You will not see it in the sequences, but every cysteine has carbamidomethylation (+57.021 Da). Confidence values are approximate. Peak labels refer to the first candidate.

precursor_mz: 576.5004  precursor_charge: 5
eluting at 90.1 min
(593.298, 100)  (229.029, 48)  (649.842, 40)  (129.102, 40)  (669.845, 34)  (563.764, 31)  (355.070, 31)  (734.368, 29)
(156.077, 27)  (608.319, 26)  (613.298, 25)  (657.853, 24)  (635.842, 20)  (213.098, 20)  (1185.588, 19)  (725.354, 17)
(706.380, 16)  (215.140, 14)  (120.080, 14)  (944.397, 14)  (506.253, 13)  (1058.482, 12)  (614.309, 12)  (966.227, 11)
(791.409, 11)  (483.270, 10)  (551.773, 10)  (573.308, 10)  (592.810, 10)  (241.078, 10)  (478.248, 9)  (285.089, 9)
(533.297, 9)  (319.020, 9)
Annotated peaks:
y1 +H	156.077
y2 +G	213.098
y9²⁺	506.253
y10²⁺ +D	563.764
y11²⁺ +V	613.298
y12²⁺ +L	669.845
y13²⁺ +E	734.368
b11	1185.588
b11²⁺	593.298
b12²⁺ +I	649.842
b13²⁺ +L	706.380
y13-H2O²⁺	725.354
immonium F	120.080
Rank 1: KLLFGHSTEGDILELVDGHFDTKIGH
Reliability: strong
Next best: -
Modified residues: none; Calculated monoisotopic mass: 2877.4661 Da; Precursor mass error: -0.2 ppm; Explained intensity: 52%; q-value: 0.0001; Organism: Homo sapiens; Observed mass: 2877.466 Da; Order not fixed by the main ion series: K1-D11, G18-I24

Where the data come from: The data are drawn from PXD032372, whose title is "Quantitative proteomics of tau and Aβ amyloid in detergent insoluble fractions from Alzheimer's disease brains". Biological source: Homo sapiens. Conditions of this sample: material: frontal cortex; clinical group: Alzheimer's disease. Enzyme: Lys-N. Peptides were fragmented with HCD and the spectra were recorded on Orbitrap Eclipse.